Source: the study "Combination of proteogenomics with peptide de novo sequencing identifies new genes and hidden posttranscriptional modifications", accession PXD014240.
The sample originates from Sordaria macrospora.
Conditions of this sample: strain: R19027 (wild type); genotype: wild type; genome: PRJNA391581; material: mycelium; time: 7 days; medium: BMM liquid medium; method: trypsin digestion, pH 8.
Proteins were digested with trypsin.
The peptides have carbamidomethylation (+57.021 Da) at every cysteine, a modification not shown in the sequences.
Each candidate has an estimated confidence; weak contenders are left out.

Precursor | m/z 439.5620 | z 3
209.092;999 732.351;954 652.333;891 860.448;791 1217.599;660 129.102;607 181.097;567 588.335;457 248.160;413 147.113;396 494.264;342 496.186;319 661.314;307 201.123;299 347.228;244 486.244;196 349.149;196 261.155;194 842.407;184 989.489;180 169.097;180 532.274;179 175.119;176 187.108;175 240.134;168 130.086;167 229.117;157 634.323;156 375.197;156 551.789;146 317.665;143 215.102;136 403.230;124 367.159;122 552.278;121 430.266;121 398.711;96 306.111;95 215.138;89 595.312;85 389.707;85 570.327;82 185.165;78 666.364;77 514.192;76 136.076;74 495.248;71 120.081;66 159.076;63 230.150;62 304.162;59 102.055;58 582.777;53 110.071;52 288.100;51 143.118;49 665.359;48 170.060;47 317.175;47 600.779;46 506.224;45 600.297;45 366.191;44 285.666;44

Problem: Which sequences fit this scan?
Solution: VDLEKAEEVER (secure, 99%)

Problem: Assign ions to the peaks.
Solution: 102.06 = Imm-E, 175.12 = y(1), 187.11 = a(2), 215.10 = b(2), 304.16 = y(2), 403.23 = y(3), 486.24 = y(8)-H2O^2, 495.25 = y(8)^2, 532.27 = y(4), 551.79 = y(9)^2, 600.30 = y(10)-H2O^2, 661.31 = y(5), 732.35 = y(6), 860.45 = y(7), 989.49 = y(8), 1217.60 = y(10)

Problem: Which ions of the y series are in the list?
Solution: y1, y2, y3, y4, y5, y6, y7, y8, y9 and y10.

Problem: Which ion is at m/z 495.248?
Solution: The annotation at m/z 495.248 is y(8)^2, which stands for the last 8 residues (EKAEEVER), charge 2+.

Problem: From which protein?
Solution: RmlD-like substrate binding domain-containing protein (SMACR_03246, A0A8S8ZUG2), residues 133 to 143.